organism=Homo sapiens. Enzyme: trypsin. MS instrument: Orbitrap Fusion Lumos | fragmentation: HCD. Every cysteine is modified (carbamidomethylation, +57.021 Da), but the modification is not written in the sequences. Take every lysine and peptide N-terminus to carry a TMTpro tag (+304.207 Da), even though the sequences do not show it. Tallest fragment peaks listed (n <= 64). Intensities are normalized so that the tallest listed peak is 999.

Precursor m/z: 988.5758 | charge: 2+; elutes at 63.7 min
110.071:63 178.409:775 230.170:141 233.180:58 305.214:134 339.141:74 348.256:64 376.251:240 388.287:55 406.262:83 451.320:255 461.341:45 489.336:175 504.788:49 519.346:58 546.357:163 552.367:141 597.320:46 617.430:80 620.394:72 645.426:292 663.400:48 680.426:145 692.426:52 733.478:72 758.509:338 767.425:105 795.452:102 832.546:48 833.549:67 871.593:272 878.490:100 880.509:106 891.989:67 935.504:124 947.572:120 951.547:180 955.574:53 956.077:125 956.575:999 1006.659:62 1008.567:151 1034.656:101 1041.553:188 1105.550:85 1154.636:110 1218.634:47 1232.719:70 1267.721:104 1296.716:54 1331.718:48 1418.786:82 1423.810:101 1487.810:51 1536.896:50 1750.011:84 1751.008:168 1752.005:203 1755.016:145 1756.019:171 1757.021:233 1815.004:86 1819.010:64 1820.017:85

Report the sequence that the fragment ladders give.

The neutral mass calculated from the precursor m/z 988.5758 and charge 2+ is 1975.137 Da.

y series, reading in from the C-terminus, initial value water plus a proton (19.018):
y1 451.320: +432.302 = K(+304.21)
y2 552.367: +101.047 = T
y3 680.426: +128.059 = Q
y4 795.452: +115.026 = D
y6 1105.550: +310.098 = a gap that may be M(+15.99) + Y (this step gives no order)
y7 1218.634: +113.084 = L/I
y8 1331.718: +113.084 = L/I
y? 1487.810: +156.092 = a gap that may be R, or G + V (this step gives no order)
How far from the last y ion to MH+? 488.33 = a gap that may be A + L/I, after taking off the terminal +304.21 (this step gives no order)

From a start of one proton (1.007), the b ions read from the N-terminal end:
b1 376.251: +375.244 = A with the terminal +304.21
b2 489.336: +113.085 = L/I
b3 546.357: +57.021 = G
b4 645.426: +99.069 = V
b5 758.509: +113.083 = L/I
b6 871.593: +113.084 = L/I
b7 1034.656: +163.063 = Y
b9 1296.716: +262.060 = a gap that may be D + M(+15.99) (this step gives no order)
Step from the last b ion to MH+ less water: 661.42 = a gap (residues unknown)

Between the cleavages of b 1034.656 and y 795.452, by the precursor mass: 147.04 = M(+15.99)

The matched sequence, AIGVLIYM(+15.99)DQTK, has a theoretical mass of 1975.131 Da. Note that the steps do not separate L from I.

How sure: near certain
Annotated peaks: 451.320 (y1 +K); 552.367 (y2 +T); 680.426 (y3 +Q); 795.452 (y4 +D); 1105.550 (y6 +YM(+15.99)); 1218.634 (y7 +I); 1331.718 (y8 +L); 1487.810 (y10 +GV); 376.251 (b1 +A); 489.336 (b2 +I); 546.357 (b3 +G); 645.426 (b4 +V); 758.509 (b5 +L); 871.593 (b6 +I); 1034.656 (b7 +Y); 1296.716 (b9 +M(+15.99)D); 663.400 (y3-NH3); 878.490 (y5-CH4SO); 1041.553 (y6-CH4SO); 1154.636 (y7-CH4SO); 1267.721 (y8-CH4SO); 1423.810 (y10-CH4SO); 1536.896 (y11-CH4SO); 1232.719 (b9-CH4SO); 348.256 (a1); 461.341 (a2); 617.430 (a4); 1006.659 (a7); 956.575 (precursor-CH4SO^2+); 305.214 (whole tag)